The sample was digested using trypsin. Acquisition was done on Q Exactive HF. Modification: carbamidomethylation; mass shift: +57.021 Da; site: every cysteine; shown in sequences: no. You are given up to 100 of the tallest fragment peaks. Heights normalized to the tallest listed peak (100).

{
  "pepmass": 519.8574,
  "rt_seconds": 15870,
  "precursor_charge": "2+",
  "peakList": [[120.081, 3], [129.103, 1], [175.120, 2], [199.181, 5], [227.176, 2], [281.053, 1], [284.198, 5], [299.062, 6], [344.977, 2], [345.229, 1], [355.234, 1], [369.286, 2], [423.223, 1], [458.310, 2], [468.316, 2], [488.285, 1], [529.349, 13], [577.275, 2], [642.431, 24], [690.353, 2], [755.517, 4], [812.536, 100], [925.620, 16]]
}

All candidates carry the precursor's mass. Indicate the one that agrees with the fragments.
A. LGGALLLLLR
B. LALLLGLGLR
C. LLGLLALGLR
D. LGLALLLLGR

C fits best. Series b and y, matched ions: 2 for A, 4 for B, 10 for C and 8 for D.

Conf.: firm
Fragment matches:
| m/z | ion |
|---|---|
| 812.536 | y8 |
| 642.431 | y6 |
| 925.620 | y9 |
| 529.349 | y5 |
| 199.181 | a2 |
| 284.198 | b3 |
| 755.517 | y7 |
| 458.310 | y4 |
| 175.120 | y1 |
| 227.176 | b2 |
| 345.229 | y3 |
| 355.234 | int. GLLA |